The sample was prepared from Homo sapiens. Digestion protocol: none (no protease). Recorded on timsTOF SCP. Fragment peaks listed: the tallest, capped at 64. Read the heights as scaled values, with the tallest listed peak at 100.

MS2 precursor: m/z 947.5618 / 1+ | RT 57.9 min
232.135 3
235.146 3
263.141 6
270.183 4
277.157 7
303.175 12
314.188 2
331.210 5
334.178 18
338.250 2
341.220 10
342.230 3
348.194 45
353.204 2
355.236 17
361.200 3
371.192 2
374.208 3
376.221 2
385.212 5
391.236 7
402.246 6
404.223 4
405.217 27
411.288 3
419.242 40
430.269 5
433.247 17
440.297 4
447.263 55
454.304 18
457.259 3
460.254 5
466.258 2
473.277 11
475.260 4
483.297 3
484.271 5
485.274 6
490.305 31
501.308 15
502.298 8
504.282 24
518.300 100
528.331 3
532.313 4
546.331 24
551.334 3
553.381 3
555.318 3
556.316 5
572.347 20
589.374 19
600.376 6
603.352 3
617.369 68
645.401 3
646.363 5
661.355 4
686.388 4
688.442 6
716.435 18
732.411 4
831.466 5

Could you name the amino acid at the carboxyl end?
Residue: valine (V).

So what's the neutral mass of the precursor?
(m/z − 1.00728) × 1 = 946.555 Da.

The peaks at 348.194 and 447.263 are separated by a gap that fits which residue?
Delta = 99.069; match: valine (V) (residue mass 99.068).

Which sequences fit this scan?
ALYVAVVNV, 99%

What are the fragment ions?
y4 (430.269); y5 (501.308); y6 (600.376); b3 (348.194); b4 (447.263); b5 (518.300); b6 (617.369); b7 (716.435); a5 (490.305); a6 (589.374); a7 (688.442); internal YV-CO (235.146); internal YV (263.141); internal VAV (270.183); internal LY (277.157); internal YVA (334.178); internal LYV (376.221); internal YVAV (433.247)

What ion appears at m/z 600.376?
m/z 600.376: y6, the last 6 residues (VAVVNV), charge 1+.